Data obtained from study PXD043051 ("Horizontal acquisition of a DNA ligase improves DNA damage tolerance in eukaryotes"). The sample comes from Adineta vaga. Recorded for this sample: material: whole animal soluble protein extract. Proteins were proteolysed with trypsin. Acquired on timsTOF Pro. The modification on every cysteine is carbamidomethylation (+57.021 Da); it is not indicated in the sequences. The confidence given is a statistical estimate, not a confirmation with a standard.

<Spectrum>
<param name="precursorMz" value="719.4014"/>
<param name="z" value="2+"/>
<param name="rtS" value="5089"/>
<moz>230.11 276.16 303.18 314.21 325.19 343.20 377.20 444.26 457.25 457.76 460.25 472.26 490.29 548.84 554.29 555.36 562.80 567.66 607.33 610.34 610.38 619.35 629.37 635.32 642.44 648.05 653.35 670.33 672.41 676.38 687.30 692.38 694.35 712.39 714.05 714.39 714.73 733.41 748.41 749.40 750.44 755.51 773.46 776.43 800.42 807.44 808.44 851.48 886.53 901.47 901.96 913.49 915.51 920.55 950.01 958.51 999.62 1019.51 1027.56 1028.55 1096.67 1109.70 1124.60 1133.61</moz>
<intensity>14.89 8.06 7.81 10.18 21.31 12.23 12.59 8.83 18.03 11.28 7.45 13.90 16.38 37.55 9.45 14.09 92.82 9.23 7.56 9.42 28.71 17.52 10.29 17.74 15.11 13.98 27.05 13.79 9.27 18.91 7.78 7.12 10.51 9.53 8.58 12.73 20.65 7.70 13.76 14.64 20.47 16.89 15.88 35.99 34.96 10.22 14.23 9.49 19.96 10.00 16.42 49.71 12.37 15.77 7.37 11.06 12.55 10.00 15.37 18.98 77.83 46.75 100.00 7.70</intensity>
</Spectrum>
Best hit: SLIPNLFYITEK (prob. 99%)
Formula: C69H108N14O19 | Monoisotopic mass: 1436.7915 Da | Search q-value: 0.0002 | Measured neutral mass: 1436.788 Da
Ion assignments:
| m/z | ion |
|---|---|
| 276.16 | y_2 |
| 314.21 | b_3 |
| 325.19 | int(IPN) |
| 377.20 | y_3 |
| 457.25 | y_7++ |
| 472.26 | int(PNLF) |
| 490.29 | y_4 |
| 554.29 | y_9-NH3++ |
| 562.80 | y_9++ |
| 610.34 | y_10-H2O++ |
| 619.35 | y_10++ |
| 635.32 | int(PNLFY) |
| 653.35 | y_5 |
| 748.41 | int(PNLFYI) |
| 800.42 | y_6 |
| 913.49 | y_7 |
| 1027.56 | y_8 |
| 1028.55 | y_8 isotope |
| 1124.60 | y_9 |